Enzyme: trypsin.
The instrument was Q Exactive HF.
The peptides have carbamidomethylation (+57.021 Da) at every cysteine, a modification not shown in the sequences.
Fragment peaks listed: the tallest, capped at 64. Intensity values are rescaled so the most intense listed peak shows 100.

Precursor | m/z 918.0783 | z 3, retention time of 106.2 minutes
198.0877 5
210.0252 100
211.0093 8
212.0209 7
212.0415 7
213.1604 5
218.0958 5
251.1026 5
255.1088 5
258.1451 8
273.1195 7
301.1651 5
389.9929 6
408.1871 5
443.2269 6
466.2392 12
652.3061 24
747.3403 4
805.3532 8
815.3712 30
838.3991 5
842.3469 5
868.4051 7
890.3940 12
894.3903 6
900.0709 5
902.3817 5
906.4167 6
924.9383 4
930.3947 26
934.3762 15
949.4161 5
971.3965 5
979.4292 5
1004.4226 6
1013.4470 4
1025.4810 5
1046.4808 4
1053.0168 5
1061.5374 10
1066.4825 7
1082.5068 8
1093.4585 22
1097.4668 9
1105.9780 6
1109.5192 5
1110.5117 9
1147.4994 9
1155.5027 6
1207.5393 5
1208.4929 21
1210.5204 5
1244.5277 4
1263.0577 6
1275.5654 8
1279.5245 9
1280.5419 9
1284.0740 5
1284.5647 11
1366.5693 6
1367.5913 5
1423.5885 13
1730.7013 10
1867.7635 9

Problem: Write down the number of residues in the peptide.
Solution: Number of residues: 25.

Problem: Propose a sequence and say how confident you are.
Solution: {"GQSGLVWR[+0.9840]HGSYGSADYDYGESGFR": "90%"}

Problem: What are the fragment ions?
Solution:
y7	815.3712
y8	930.3947
y6	652.3061
y9	1093.4585
y10	1208.4929
y17++	934.3762
y13	1423.5885
y4	466.2392
y23++ isotope	1284.5647
b10-H2O	1061.5374
y16	1730.7013
y17	1867.7635
b24-H2O++	1280.5419
y11	1279.5245
y19-NH3++	1097.4668
y23-NH3++	1275.5654
internal-SGL	258.1451
b3	273.1195
y19++	1105.9780
y20++	1155.5027
y12	1366.5693
b5	443.2269
y18-NH3++	1004.4226
y23++	1284.0740
internal-LV	213.1604
y7++	408.1871
internal-SY	251.1026
b3-H2O	255.1088

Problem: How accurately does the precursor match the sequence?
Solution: Error +6.6 ppm vs. calculated m/z 918.0723.